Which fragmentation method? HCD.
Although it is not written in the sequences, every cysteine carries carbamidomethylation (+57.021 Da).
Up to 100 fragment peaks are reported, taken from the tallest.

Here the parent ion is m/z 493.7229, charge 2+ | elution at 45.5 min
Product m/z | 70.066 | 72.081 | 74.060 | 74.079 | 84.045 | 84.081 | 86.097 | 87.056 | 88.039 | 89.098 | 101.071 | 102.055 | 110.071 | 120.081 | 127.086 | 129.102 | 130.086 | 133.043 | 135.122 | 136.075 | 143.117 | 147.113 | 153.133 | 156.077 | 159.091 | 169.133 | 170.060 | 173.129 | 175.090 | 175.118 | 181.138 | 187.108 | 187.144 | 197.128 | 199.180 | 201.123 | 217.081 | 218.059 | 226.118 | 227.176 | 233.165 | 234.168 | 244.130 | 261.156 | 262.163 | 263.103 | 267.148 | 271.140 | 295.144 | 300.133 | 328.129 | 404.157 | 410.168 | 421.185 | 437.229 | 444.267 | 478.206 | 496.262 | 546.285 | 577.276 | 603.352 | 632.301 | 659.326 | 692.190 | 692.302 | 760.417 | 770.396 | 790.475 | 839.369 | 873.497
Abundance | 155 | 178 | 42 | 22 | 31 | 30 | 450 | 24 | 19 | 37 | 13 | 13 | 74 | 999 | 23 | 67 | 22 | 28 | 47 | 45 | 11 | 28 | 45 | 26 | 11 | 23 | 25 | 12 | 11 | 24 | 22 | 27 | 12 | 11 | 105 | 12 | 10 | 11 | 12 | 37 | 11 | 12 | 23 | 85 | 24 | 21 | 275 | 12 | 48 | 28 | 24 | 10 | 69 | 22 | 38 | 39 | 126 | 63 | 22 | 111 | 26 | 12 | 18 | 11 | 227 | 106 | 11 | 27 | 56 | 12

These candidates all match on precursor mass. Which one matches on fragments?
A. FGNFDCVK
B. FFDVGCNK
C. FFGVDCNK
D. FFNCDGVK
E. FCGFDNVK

Choose B, FFDVGCNK.

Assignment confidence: 0.99
Explained peaks:
ion	m/z
imm(V)	72.081
imm(K-NH3)	84.081
imm(N)	87.056
imm(D)	88.039
imm(F)	120.081
y1-H2O	129.102
y1-NH3	130.086
imm(C(cam))	133.043
y1	147.113
internal GC	218.059
y2-NH3	244.130
y2	261.156
internal FD	263.103
a2	267.148
b2	295.144
y3-NH3	404.157
b3	410.168
y3	421.185
y4	478.206
y5	577.276
y6	692.302
y7	839.369